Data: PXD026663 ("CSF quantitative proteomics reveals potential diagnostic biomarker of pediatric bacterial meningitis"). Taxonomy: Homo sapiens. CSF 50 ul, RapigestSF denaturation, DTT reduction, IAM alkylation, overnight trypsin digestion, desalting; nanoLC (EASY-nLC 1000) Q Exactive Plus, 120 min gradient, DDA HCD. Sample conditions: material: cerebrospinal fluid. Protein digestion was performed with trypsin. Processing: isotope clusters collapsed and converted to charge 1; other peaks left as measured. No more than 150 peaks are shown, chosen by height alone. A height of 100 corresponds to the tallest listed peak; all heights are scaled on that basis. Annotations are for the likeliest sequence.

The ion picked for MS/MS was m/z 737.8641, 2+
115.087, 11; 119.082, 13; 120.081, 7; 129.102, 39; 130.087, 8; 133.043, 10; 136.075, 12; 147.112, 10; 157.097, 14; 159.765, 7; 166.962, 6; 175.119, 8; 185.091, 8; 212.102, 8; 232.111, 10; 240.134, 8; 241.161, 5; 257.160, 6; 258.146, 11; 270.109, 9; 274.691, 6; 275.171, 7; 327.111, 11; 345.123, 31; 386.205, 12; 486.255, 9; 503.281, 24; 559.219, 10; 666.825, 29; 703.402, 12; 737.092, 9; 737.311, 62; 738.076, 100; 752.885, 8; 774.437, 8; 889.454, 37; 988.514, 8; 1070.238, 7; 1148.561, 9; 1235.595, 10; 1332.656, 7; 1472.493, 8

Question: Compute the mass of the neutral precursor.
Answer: The m/z less the proton mass (1.00728), all multiplied by 2, is 1473.714 Da.

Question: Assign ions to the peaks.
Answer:
147.112 y1 +K
275.171 y2 +Q
503.281 y4 +VE
703.402 y6 +SI
774.437 y7 +A
889.454 y8 +D
988.514 y9 +V
1148.561 y10 +C(cam)
1235.595 y11 +S
1332.656 y12 +P
666.825 y12 2+
240.134 b3 +AAP
129.102 y1-H2O
130.087 y1-NH3
257.160 y2-H2O
258.146 y2-NH3
386.205 y3-H2O
486.255 y4-NH3
115.087 a2
157.097 internal PS-CO
185.091 internal PS
327.111 internal PSC(cam)-H2O
345.123 internal PSC(cam)
559.219 internal PSC(cam)VD
133.043 immonium C(cam)

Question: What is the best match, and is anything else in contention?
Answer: AAPSC(cam)VDASIVEQK (confident)

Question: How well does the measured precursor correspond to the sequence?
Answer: Expected m/z 737.8639; deviation +0.2 ppm.

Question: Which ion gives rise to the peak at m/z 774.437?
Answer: At m/z 774.437 the ion is y7, which denotes the last 7 residues (ASIVEQK), charge 1+.

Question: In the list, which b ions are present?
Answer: b3.